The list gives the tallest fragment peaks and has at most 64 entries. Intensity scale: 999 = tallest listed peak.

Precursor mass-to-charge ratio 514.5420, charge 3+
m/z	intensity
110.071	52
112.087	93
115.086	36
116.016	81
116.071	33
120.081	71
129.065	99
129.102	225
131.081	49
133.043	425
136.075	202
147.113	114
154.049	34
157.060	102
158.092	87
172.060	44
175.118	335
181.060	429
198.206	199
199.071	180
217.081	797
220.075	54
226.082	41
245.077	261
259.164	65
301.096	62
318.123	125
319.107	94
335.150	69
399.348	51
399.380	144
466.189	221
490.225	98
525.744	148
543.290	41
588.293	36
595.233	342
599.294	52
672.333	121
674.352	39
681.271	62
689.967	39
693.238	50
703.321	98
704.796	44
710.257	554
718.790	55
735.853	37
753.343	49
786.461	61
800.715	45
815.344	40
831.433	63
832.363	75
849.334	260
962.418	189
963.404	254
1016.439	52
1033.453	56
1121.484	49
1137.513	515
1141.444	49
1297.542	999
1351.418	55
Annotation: 175.118 = y_1+ +R, 335.150 = y_2+ +C[Carbamidomethyl], 466.189 = y_3+ +M, 595.233 = y_4+ +E, 710.257 = y_5+ +D, 490.225 = y_7++ +LR, 525.744 = y_8++ +A, 1137.513 = y_9+ +S, 1297.542 = y_10+ +C[Carbamidomethyl], 245.077 = b_2+ +DE, 832.363 = b_7+, 158.092 = y_1-NH3+, 318.123 = y_2-NH3+, 693.238 = y_5-NH3+, 849.334 = y_6-NH3+, 962.418 = y_7-NH3+, 1033.453 = y_8-NH3+, 704.796 = y_11-H2O++, 217.081 = a_2+, 301.096 = internal-C[Carbamidomethyl]SA-H2O, 319.107 = internal-C[Carbamidomethyl]SA, 112.087 = imm R-NH3, 133.043 = imm C(cam)
Leading candidate: DEC[Carbamidomethyl]SALRDEMC[Carbamidomethyl]R
Est. probability: 99%
PTMs: carbamidomethylation on C3 and carbamidomethylation on C11 | Error: -1.7 ppm | Share of listed intensity explained: 62% | Backbone bonds with an ion: 9 of 11 | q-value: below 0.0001 | Precursor neutral mass: 1540.604 Da | Residues whose order the peaks leave open: D1-E2, L6-R7

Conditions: The sample originates from Schistosoma mansoni. Conditions of this sample: material: esophageal fragment of adult worm; time: adult, 45 days after mouse infection. The digestion used trypsin. Acquisition instrument: Q Exactive HF.